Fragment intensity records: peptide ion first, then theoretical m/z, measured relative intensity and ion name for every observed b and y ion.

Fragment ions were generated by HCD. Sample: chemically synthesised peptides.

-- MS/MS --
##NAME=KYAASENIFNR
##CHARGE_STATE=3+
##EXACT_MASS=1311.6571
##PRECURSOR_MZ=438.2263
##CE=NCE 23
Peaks
175.119:0.03 [y1]
218.619:0.04 [y3++]
261.140:0.01 [b5++]
275.161:0.04 [y4++]
289.162:0.30 [y2]
292.166:0.01 [b2]
325.661:0.02 [b6++]
332.182:0.02 [y5++]
363.203:0.03 [b3]
382.682:0.06 [b7++]
396.704:0.01 [y6++]
434.240:0.12 [b4]
436.230:1.00 [y3]
439.224:0.02 [b8++]
440.220:0.01 [y7++]
475.738:0.01 [y8++]
521.272:0.09 [b5]
549.314:0.14 [y4]
650.314:0.14 [b6]
663.357:0.09 [y5]
764.357:0.37 [b7]
792.400:0.01 [y6]
877.441:0.03 [b8]
879.432:0.01 [y7]
950.469:0.01 [y8]

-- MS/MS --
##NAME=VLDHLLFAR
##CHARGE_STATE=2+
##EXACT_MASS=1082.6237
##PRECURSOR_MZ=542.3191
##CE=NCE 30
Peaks
175.119:0.22 [y1]
213.160:0.22 [b2]
246.156:0.12 [y2]
328.187:0.10 [b3]
378.729:1.00 [y6++]
393.224:0.31 [y3]
436.243:0.98 [y7++]
465.246:0.30 [b4]
492.785:0.78 [y8++]
506.309:0.94 [y4]
578.330:0.24 [b5]
619.393:0.94 [y5]
691.414:0.11 [b6]
756.452:0.47 [y6]
838.482:0.02 [b7]
871.478:1.00 [y7]
909.519:0.02 [b8]
984.562:0.10 [y8]

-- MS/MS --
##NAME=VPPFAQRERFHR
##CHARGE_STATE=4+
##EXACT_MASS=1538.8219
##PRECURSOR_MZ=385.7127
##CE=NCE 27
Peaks
175.119:0.10 [y1]
197.128:0.03 [b2]
308.177:0.01 [y4++]
361.202:0.18 [b9+++]
372.699:0.01 [y5++]
416.223:0.06 [y9+++]
448.574:1.00 [y10+++]
459.246:0.01 [y3]
480.925:0.37 [y11+++]
550.297:0.01 [y8++]
623.831:0.02 [y9++]
672.358:0.07 [y10++]

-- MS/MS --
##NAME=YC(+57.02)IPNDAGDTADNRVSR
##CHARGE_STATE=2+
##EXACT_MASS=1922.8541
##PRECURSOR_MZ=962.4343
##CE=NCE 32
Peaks
175.119:0.19 [y1]
324.101:0.53 [b2]
361.219:0.07 [y3]
459.741:0.30 [y8++]
581.284:1.00 [y11++]
631.363:0.45 [y5]
744.345:0.52 [y14++]
800.887:0.15 [y15++]
880.903:0.09 [y16++]
918.475:0.32 [y8]
1161.561:0.19 [y11]
1487.683:0.09 [y14]

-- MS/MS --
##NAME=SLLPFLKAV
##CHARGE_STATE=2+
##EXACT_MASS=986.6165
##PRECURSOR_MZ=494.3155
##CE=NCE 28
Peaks
118.086:0.02 [y1]
189.123:0.02 [y2]
201.123:0.81 [b2]
314.207:0.14 [b3]
317.218:0.13 [y3]
337.715:0.54 [y6++]
394.257:0.17 [y7++]
430.302:0.08 [y4]
577.371:0.07 [y5]
671.413:0.02 [b6]
674.424:1.00 [y6]
787.508:0.14 [y7]
870.545:0.02 [b8]

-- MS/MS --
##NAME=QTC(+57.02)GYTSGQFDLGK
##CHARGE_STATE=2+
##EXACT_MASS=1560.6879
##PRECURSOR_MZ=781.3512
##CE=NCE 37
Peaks
147.113:0.33 [y1]
204.134:1.00 [y2]
230.114:0.30 [b2]
317.218:0.86 [y3]
432.245:0.49 [y4]
579.314:0.51 [y5]
707.372:0.15 [y6]
764.394:0.46 [y7]
851.426:0.44 [y8]
952.473:0.63 [y9]
1115.537:0.09 [y10]
1172.558:0.16 [y11]
1332.589:0.15 [y12]

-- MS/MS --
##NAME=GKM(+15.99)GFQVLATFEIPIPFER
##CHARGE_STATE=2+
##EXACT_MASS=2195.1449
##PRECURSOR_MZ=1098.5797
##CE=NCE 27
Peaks
175.119:0.16 [y1]
548.283:0.43 [y4]
758.420:1.00 [y6]
764.376:0.22 [b7]
871.504:0.32 [y7]
877.460:0.30 [b8]
1000.546:0.15 [y8]
1147.615:0.27 [y9]
1248.662:0.44 [y10]
1319.699:0.61 [y11]
1325.656:0.21 [b12]
1432.783:0.50 [y12]
1438.740:0.19 [b13]
1531.852:0.32 [y13]
1659.911:0.19 [y14]

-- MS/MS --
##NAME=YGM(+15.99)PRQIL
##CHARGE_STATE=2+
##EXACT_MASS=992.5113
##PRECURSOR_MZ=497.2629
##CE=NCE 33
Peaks
132.102:0.11 [y1]
221.092:0.22 [b2]
245.186:0.03 [y2]
311.144:0.01 [b5++]
313.703:0.01 [y5++]
368.127:0.15 [b3]
375.174:0.14 [b6++]
387.221:0.01 [y6++]
431.716:0.02 [b7++]
529.346:0.03 [y4]
621.281:0.05 [b5]
626.398:1.00 [y5]
749.340:0.21 [b6]
773.434:0.12 [y6]
830.455:0.34 [y7]
862.424:0.08 [b7]